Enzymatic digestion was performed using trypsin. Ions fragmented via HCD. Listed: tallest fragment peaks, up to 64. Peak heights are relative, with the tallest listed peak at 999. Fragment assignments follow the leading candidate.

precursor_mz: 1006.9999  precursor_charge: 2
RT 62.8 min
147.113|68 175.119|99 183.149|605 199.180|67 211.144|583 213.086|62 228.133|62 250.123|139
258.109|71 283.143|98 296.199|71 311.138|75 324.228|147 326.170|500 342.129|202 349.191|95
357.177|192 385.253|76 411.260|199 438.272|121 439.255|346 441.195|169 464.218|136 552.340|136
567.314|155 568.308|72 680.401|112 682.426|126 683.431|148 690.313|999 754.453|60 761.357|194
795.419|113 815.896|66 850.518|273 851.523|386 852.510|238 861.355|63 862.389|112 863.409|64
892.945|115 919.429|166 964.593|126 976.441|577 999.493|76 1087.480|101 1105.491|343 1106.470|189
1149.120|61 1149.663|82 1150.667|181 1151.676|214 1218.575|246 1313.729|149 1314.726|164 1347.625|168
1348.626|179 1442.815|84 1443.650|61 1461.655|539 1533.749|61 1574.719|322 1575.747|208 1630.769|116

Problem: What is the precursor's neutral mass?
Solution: First m/z − 1.00728, then × 2: 2011.985 Da.

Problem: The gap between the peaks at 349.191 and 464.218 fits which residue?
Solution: Observed difference: 115.027. Matching residue: aspartate (D). Residue mass: 115.027.

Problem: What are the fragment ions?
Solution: 690.313: y6, 183.149: int(PI-28), 211.144: int(PI), 976.441: y10, 1461.655: y14, 326.170: b3, 439.255: b4, 1105.491: y11, 1574.719: y15, 1218.575: y12, 342.129: int(PED), 411.260: a4, 761.357: y7, 357.177: int(INE), 1348.626: y13+i, 441.195: int(PEDV), 1347.625: y13, 919.429: y9, 567.314: int(PIINE), 324.228: int(PII), 250.123: y2, 552.340: b5, 464.218: y4, 438.272: int(PIIN), 892.945: y17^2, 795.419: b7, 862.389: y8, 680.401: int(PIINEL), 1087.480: y11-18, 349.191: y3, 147.113: y1, 213.086: int(DP), 228.133: int(IN), 1443.650: y14-18

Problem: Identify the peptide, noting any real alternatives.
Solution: {"LDPIINELEGGTAPEDVCK": "99%"}

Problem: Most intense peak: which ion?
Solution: Ion y6 is the peak at m/z 690.313: the last 6 residues (PEDVCK), charge 1+.

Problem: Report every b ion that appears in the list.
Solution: b3, b4, b5 and b7.

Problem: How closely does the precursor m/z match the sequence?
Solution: The error is +4.0 ppm, given a calculated m/z of 1006.9959.

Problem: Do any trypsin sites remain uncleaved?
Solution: No site was missed.